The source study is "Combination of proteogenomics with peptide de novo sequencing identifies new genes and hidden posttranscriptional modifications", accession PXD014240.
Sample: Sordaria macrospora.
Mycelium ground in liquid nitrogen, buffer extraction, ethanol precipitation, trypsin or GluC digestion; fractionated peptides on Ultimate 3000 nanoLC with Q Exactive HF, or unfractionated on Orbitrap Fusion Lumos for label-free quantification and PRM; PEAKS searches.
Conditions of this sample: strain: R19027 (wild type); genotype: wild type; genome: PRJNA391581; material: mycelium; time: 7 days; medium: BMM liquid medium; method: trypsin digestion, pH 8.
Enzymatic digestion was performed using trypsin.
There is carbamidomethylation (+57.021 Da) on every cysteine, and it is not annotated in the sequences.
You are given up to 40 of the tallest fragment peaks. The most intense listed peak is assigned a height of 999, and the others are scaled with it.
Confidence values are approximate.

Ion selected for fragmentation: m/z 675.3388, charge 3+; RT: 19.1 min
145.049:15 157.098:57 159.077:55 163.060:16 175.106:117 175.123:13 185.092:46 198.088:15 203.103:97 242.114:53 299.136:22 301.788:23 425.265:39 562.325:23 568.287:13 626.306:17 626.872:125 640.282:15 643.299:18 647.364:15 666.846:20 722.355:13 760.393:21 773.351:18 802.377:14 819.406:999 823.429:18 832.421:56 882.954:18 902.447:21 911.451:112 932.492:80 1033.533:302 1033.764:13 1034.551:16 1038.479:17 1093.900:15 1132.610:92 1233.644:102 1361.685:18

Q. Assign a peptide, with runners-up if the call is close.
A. TTGTGSASQTVTIPCHHIR (0.99)

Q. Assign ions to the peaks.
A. [(159.077, "internal TG"), (175.106, "a2"), (185.092, "b2-H2O"), (203.103, "b2"), (242.114, "b3-H2O"), (425.265, "y3"), (562.325, "y4"), (722.355, "y5"), (760.393, "y13 2+"), (773.351, "b9-H2O"), (802.377, "y6-NH3"), (819.406, "y6"), (823.429, "y15-H2O 2+"), (832.421, "y15 2+"), (882.954, "y16 2+"), (902.447, "y17-H2O 2+"), (911.451, "y17 2+"), (932.492, "y7"), (1033.533, "y8"), (1132.610, "y9"), (1233.644, "y10"), (1361.685, "y11")]

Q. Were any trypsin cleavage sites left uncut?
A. No missed sites.

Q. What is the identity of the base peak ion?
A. That peak, m/z 819.406, is y6: the last 6 residues (PCHHIR), charge 1+.

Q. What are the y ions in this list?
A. y3, y4, y5, y6, y7, y8, y9, y10, y11, y13, y15, y16 and y17.